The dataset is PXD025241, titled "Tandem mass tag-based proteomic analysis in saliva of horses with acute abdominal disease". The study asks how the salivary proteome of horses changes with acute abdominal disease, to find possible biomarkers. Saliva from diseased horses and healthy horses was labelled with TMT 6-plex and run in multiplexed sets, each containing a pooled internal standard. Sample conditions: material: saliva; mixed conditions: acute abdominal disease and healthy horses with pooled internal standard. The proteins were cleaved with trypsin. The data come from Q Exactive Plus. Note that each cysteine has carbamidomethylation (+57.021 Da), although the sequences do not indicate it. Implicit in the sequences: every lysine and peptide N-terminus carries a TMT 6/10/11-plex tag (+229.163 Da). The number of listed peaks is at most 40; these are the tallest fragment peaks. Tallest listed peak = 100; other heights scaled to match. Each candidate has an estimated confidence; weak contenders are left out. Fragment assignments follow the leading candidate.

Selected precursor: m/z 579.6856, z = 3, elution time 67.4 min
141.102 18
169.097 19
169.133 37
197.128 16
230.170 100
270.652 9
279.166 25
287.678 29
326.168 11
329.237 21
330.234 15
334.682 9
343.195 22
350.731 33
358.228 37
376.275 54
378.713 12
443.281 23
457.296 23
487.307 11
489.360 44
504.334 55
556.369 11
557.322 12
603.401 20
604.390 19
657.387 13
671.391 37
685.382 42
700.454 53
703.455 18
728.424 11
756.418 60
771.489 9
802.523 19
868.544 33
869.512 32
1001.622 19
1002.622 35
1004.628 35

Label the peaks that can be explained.
376.275  y1 +K
504.334  y2 +Q
603.401  y3 +V
700.454  y4 +P
350.731  y4++
771.489  y5 +A
868.544  y6 +P
329.237  b1 +V
443.281  b2 +N
557.322  b3 +N
685.382  b4 +Q
756.418  b5 +A
487.307  y2-NH3
657.387  a4
728.424  a5
141.102  int. PA-CO
169.097  int. PA
169.133  int. PV-CO
197.128  int. PV
230.170  tag ion

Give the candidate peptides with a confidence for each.
1) VNNQALPAPVQK (very high)

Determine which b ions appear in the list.
b1, b2, b3, b4 and b5.

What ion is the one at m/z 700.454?
That's y4 at m/z 700.454, in other words the last 4 residues (PVQK), charge 1+.

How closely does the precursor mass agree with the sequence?
theoretical_mz=579.6856; error=0.0 ppm.